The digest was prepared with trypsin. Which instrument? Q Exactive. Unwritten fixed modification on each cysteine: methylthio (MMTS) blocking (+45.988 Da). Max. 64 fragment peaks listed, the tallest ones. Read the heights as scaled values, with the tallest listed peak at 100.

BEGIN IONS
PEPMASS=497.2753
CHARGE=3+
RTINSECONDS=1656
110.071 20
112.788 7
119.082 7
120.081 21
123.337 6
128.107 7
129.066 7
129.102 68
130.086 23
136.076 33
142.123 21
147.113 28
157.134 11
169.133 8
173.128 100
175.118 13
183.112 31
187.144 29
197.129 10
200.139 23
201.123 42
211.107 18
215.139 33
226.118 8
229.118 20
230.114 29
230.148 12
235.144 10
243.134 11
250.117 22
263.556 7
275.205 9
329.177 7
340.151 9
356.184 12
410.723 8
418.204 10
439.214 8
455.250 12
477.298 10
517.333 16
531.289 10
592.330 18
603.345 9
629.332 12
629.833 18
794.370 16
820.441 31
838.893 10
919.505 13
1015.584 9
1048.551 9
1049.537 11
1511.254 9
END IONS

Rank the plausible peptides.
LTQVEVDLDTTKK
Chance of being right: 99%

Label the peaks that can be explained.
129.102: y(1)-H2O, 130.086: y(1)-NH3, 147.113: y(1), 187.144: a(2), 197.129: b(2)-H2O, 215.139: b(2), 230.148: y(4)-H2O++, 275.205: y(2), 410.723: y(7)++, 477.298: y(4), 592.330: y(5), 629.332: y(11)-H2O++, 629.833: y(11)-NH3++, 820.441: y(7), 919.505: y(8), 1048.551: y(9)

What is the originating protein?
Tropomyosin-1 isoform X1 (LOC103507752, A0A1S4EA30), residues 50 to 62.